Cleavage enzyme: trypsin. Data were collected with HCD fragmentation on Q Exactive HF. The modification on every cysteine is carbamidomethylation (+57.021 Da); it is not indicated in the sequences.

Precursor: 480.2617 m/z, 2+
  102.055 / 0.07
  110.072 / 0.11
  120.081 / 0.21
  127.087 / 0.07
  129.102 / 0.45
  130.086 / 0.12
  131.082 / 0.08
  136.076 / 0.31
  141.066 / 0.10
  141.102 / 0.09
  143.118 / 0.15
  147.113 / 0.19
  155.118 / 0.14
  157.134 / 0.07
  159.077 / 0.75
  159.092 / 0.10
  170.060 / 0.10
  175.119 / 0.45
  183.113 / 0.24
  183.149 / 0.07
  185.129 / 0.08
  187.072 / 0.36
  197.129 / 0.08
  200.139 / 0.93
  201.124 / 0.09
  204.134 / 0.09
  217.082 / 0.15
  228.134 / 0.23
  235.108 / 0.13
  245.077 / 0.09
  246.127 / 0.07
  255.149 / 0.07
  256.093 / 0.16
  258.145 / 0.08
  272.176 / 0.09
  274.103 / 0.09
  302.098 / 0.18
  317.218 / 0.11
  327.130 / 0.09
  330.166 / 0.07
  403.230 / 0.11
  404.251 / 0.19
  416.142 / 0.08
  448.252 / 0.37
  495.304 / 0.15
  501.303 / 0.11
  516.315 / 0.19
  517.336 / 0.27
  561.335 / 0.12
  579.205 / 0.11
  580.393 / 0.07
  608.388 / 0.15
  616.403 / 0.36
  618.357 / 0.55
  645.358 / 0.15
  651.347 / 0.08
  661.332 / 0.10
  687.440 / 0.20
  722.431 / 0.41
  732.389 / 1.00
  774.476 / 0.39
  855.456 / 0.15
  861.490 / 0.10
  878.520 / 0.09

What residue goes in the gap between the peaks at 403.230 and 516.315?
The step is 113.085; leucine or isoleucine (L/I) has residue mass 113.084 and matches it.

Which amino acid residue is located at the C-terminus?
R, arginine.

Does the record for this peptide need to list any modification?
No reportable modification.

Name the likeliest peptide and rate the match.
* NLSELIDR (firm, 98%)

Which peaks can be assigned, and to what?
102.055: imm. E, 175.119: y1+, 200.139: a2+, 228.134: b2+, 330.166: LSE internal, 403.230: y3+, 516.315: y4+, 645.358: y5+, 732.389: y6+
Likely co-fragmented peptide: DASAVLSGIK [z=2] - 147.113: y1+, 187.072: b2+, 274.103: b3+, 317.218: y3+, 404.251: y4+, 517.336: y5+, 616.403: y6+, 687.440: y7+, 774.476: y8+